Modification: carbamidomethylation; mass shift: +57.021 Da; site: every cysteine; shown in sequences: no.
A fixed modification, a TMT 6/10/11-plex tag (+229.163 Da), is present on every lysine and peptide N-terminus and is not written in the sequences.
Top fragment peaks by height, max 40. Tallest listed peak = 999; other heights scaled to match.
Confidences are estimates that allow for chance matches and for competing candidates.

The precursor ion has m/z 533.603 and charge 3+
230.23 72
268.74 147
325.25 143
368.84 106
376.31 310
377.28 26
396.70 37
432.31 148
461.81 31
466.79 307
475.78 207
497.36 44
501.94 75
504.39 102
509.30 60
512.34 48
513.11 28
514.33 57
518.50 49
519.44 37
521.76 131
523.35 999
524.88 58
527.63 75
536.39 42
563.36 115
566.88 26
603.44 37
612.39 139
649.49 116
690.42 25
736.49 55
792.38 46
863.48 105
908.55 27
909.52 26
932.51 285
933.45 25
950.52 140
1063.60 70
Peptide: GTCEDASLCK
Match confidence: 0.99
Close rivals: none
Calculated monoisotopic mass: 1597.7846 Da
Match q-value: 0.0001
Source protein: Leucine carboxyl methyltransferase 1 (LCMT1, Q9UIC8)
Taxon: Homo sapiens
Ion assignments: y2^2 268.74 | y3^2 325.25 | y4^2 368.84 | y1 376.31 | y1 M+1 377.28 | b5^2 396.70 | b6^2 432.31 | y6^2 461.81 | b7-18^2 466.79 | b7^2 475.78 | b8-18^2 523.35 | y2 536.39 | b9-18^2 603.44 | b9^2 612.39 | y3 649.49 | y4 736.49 | b5 792.38 | b6 863.48 | b7-18 932.51 | b7-18 M+1 933.45 | b7 950.52 | b8 1063.60

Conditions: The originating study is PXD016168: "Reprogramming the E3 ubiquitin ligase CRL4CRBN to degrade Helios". Sample origin: Homo sapiens. Sample details: run type: fraction series; strain: Jurkat; material: cells; health: T-cell acute lymphoblastic leukemia cell line; time: 4 hours; tmt channels: vehicle (DMSO) x3, ALV1 1 µM, ALV2 1 µM; fraction: 12. The peptides come from proteins digested with trypsin. Setup: Orbitrap Fusion Lumos, CID. Fragment m/z values are accurate only to about 0.5.